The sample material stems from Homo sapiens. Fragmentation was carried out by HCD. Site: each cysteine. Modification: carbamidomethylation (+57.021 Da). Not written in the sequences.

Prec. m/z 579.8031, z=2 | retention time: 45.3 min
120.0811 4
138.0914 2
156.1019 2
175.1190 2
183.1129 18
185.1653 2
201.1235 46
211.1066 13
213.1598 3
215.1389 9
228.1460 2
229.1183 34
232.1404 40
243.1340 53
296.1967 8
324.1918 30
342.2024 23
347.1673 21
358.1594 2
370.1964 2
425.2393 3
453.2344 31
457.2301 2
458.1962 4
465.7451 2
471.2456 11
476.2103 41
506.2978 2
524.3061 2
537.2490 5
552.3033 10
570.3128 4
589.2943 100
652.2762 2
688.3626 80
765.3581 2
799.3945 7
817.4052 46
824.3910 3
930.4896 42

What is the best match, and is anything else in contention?
* EVLEVLEDGR 99%

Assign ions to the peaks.
175.12 y1; 232.14 y2; 347.17 y3; 476.21 y4; 589.29 y5; 688.36 y6; 817.41 y7; 930.49 y8; 465.75 y8^2+; 229.12 b2; 342.20 b3; 471.25 b4; 570.31 b5; 458.20 y4-18; 799.39 y7-18; 457.23 y8-17^2+; 211.11 b2-18; 324.19 b3-18; 453.23 b4-18; 552.30 b5-18; 201.12 a2; 185.17 internal VL-28; 213.16 internal VL; 215.14 internal LE-28; 243.13 internal LE; 358.16 internal LED

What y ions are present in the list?
y1, y2, y3, y4, y5, y6, y7 and y8.

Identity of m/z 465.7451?
The ion y8^2+ gives the peak at m/z 465.7451; it corresponds to the last 8 residues (LEVLEDGR), charge 2+.

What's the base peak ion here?
m/z 589.2943, ion y5, the last 5 residues (LEDGR), charge 1+.